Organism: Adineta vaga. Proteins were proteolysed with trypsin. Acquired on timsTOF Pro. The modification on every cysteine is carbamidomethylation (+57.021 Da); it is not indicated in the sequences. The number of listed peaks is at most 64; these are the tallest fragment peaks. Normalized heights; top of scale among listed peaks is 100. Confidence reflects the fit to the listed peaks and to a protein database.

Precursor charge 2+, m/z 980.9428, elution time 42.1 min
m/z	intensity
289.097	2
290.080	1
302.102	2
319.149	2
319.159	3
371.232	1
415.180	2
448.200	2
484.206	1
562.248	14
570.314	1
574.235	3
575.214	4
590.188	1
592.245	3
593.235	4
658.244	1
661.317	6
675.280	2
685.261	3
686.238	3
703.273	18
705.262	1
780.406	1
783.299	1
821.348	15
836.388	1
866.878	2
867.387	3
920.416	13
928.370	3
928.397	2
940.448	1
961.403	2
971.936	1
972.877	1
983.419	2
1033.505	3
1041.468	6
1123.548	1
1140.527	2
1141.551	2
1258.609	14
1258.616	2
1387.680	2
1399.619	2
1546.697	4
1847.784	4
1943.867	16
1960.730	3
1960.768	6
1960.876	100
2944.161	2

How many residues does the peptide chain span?
Its length is 17 residues.

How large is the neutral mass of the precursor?
Subtract 1.00728 from the m/z and multiply the result by 2: 1959.871 Da.

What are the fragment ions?
289.097: internal-CQ; 290.080: internal-EC; 319.159: y3; 415.180: b4; 448.200: y4; 562.248: y5; 575.214: b5; 661.317: y6; 675.280: a6; 685.261: b6-H2O; 686.238: b6-NH3; 703.273: b6; 783.299: b7-NH3; 821.348: y7; 866.878: y15^2; 867.387: y15^2 isotope; 920.416: y8; 928.370: b8; 971.936: prec-H2O^2; 1033.505: y9; 1041.468: b9; 1140.527: b10; 1258.609: y11; 1399.619: b12; 1546.697: y13; 1847.784: y16; 1960.876: prec

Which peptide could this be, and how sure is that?
IDGECQPQIVCVNEDGK - 0.99

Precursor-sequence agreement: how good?
Since the calculated m/z is 980.9406, the error works out to +2.3 ppm.

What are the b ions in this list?
b4, b5, b6, b8, b9, b10 and b12.